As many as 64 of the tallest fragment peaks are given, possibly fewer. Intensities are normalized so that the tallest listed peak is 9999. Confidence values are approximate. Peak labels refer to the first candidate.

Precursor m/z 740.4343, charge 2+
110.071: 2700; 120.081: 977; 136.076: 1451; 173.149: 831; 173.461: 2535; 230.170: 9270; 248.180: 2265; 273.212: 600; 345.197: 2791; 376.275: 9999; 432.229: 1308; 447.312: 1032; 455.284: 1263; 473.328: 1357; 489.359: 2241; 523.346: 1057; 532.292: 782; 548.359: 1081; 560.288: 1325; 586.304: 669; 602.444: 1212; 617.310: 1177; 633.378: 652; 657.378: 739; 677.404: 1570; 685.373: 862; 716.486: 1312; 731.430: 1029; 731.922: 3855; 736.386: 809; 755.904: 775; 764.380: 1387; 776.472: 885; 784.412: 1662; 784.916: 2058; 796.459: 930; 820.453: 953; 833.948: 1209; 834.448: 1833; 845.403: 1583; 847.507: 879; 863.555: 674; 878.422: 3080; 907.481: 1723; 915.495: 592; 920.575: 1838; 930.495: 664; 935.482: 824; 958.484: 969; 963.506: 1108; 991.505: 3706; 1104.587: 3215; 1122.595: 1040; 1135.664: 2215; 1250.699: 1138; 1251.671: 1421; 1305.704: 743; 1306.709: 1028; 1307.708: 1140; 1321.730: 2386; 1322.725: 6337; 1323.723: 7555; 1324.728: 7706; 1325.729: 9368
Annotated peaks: y1 376.275, y2 489.359, y3 602.444, y4 716.486, y5 863.555, y6 920.575, y8 1135.664, b1 345.197, b2 432.229, b3 560.288, b4 617.310, b5 764.380, b6 878.422, b7 991.505, b8 1104.587, a3 532.292, a5 736.386, a7 963.506, precursor-18^2 731.430, precursor-17^2 731.922, imm(F) 120.081, whole tag 230.170
Candidate: [TMT6plex]-DSQGFNLIK[TMT6plex]
Match probability: 0.99
Precursor error: +2.8 ppm | Share of listed intensity explained: 41% | Source protein: Cation channel sperm-associated auxiliary subunit beta (CATSPERB, Q9H7T0) | Taxon: Homo sapiens

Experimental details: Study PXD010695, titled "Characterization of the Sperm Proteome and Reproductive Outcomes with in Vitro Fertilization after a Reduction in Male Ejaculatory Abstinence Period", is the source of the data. Source organism: Homo sapiens. Sample conditions: material: sperm from semen; clinical group: normal. Proteins were cut into peptides with trypsin. The instrument was Orbitrap Fusion, and the fragmentation method was HCD.